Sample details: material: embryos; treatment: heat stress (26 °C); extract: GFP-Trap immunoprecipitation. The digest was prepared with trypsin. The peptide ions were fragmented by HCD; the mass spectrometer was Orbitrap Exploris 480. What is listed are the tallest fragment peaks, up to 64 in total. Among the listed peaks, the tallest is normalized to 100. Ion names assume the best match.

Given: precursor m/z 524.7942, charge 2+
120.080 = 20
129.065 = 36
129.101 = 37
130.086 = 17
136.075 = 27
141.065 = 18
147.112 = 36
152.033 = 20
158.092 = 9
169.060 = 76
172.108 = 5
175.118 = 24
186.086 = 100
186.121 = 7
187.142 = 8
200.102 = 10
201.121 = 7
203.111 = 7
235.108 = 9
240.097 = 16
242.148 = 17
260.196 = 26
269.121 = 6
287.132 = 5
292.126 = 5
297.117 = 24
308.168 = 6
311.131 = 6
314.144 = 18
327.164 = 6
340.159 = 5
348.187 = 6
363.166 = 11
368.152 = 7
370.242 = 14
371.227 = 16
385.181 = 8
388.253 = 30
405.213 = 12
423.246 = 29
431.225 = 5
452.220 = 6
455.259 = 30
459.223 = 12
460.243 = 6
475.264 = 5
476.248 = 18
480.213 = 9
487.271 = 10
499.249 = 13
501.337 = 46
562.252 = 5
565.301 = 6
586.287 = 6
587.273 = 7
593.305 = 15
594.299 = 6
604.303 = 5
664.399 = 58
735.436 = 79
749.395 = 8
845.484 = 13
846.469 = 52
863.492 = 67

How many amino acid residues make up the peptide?
It contains 9 residues.

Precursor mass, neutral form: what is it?
1047.574 Da, which is the difference m/z − 1.00728 multiplied by 2.

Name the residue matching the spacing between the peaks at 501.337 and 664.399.
The gap comes to 163.062. The residue that fits is tyrosine (Y), residue mass 163.063.

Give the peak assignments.
147.112 -> y1, 260.196 -> y2, 388.253 -> y3, 501.337 -> y4, 664.399 -> y5, 735.436 -> y6, 863.492 -> y7, 186.086 -> b2, 314.144 -> b3, 385.181 -> b4, 129.101 -> y1-18, 130.086 -> y1-17, 370.242 -> y3-18, 371.227 -> y3-17, 846.469 -> y7-17, 169.060 -> b2-17, 297.117 -> b3-17, 368.152 -> b4-17, 158.092 -> a2, 172.108 -> QA-28 internal, 200.102 -> QA internal, 235.108 -> AY internal, 242.148 -> LQ internal, 348.187 -> AYL internal, 363.166 -> QAY internal, 405.213 -> YLQ internal, 476.248 -> QAYL internal, 136.075 -> Imm-Y

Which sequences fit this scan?
GQQAYLQLK
Conf.: 99%

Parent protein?
AD domain-containing protein (CELE_M142.5, A0A486WUL5), residues 125 to 133.

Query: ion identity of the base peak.
The peak at m/z 186.086 is the ion b2, which here means the first 2 residues (GQ), charge 1+.

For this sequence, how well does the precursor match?
The deviation from the calculated m/z of 524.7929 is +2.4 ppm.

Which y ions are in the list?
y1, y2, y3, y4, y5, y6 and y7.